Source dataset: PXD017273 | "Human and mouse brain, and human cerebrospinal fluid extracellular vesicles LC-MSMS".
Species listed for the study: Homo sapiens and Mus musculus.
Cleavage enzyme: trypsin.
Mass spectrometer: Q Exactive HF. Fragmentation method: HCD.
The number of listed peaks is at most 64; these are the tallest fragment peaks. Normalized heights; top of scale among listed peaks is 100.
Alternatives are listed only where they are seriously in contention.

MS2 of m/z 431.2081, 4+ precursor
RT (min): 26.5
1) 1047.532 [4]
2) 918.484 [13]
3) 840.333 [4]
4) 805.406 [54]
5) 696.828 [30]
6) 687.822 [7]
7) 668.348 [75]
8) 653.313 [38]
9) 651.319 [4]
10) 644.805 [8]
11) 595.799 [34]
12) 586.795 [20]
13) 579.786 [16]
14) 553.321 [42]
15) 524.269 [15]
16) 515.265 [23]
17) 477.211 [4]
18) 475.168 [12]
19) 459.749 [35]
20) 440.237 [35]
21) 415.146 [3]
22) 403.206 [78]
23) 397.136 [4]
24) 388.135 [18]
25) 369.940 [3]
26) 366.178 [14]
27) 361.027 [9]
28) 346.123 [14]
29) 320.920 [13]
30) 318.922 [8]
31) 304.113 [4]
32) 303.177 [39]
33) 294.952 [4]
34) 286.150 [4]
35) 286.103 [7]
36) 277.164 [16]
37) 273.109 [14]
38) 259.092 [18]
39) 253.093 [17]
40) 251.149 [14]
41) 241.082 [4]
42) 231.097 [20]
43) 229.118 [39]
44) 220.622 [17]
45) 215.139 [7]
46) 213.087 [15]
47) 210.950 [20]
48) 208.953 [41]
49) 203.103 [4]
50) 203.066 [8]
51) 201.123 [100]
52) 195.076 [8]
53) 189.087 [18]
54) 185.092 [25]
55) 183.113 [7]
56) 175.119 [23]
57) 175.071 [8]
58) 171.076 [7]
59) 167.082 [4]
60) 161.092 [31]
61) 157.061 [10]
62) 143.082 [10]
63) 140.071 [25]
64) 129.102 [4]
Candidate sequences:
1) VETSDE[Methyl]EIHDLHQR: 0.90
Modifications: methylation on E6 | Precursor error: +1.0 ppm | Backbone bonds with an ion: 12 of 13 | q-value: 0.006 | Residues the ladder does not order: V1-E2
Identified fragments: 161.09 (int TS-CO); 171.08 (int TS-H2O); 175.07 (int SD-CO); 175.12 (y_1); 189.09 (int TS); 201.12 (a_2); 203.07 (int SD); 203.10 (int ET-CO); 213.09 (int ET-H2O); 220.62 (y_3²⁺); 229.12 (b_2); 231.10 (int ET); 241.08 (int DE[Methyl]-H2O); 251.15 (int IH); 253.09 (int HD); 259.09 (int DE[Methyl]); 273.11 (int E[Methyl]E); 277.16 (y_4²⁺); 286.10 (int TSD-H2O); 286.15 (y_2-NH3); 303.18 (y_2); 304.11 (int TSD); 346.12 (int SDE[Methyl]); 366.18 (int IHD); 388.14 (int DE[Methyl]E); 403.21 (y_6²⁺); 440.24 (y_3); 459.75 (y_7²⁺); 475.17 (int SDE[Methyl]E); 515.27 (y_8-H2O²⁺); 524.27 (y_8²⁺); 553.32 (y_4); 586.80 (y_9-H2O²⁺); 595.80 (y_9²⁺); 644.81 (y_10-NH3²⁺); 651.32 (y_5-NH3); 653.31 (y_10²⁺); 668.35 (y_5); 687.82 (y_11-H2O²⁺); 696.83 (y_11²⁺); 805.41 (y_6); 918.48 (y_7); 1047.53 (y_8)